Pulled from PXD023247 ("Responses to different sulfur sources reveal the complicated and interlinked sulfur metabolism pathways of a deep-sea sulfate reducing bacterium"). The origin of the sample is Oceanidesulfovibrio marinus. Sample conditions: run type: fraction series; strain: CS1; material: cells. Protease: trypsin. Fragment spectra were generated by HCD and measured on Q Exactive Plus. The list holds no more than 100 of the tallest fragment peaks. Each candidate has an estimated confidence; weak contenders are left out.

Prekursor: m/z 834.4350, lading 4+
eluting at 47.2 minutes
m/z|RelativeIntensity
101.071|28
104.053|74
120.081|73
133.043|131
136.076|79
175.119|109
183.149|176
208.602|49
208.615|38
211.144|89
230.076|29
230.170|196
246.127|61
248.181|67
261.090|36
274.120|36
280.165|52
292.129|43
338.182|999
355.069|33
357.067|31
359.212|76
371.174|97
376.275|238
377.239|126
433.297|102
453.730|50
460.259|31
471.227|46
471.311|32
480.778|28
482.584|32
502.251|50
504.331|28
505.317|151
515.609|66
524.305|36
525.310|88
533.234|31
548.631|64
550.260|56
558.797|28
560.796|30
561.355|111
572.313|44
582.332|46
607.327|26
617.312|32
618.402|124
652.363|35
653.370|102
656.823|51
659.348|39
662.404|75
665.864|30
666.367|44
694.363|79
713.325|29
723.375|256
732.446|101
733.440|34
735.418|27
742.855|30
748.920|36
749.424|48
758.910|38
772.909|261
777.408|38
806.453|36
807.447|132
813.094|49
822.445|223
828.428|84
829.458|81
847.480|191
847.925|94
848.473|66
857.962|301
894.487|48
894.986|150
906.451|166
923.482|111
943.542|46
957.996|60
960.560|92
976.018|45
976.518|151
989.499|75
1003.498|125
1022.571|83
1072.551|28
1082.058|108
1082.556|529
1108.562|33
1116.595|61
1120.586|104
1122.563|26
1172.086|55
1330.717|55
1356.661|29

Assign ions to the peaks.
101.071: imm Q, 104.053: imm M, 133.043: imm C(cam), 230.170: intact tag, 371.174: internal-C(cam)PI, 376.275: y1, 505.317: y2, 618.402: y3, 659.348: b10²⁺, 723.375: b11²⁺, 732.446: y4, 772.909: b12²⁺, 822.445: b13²⁺, 829.458: y5-NH3, 857.962: b14²⁺, 923.482: b15²⁺, 943.542: b6, 1003.498: b16²⁺, 1108.562: b18²⁺

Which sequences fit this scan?
(tmt)-RLESLDSTGEQVVAMC(cam)PIC(cam)LNNLEK(tmt)
Confidence in the match: 99%

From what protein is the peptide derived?
(Fe-S)-binding protein (E8L03_01895, A0ABX6NAZ3), residues 268 to 292 (shared; other genes: 1).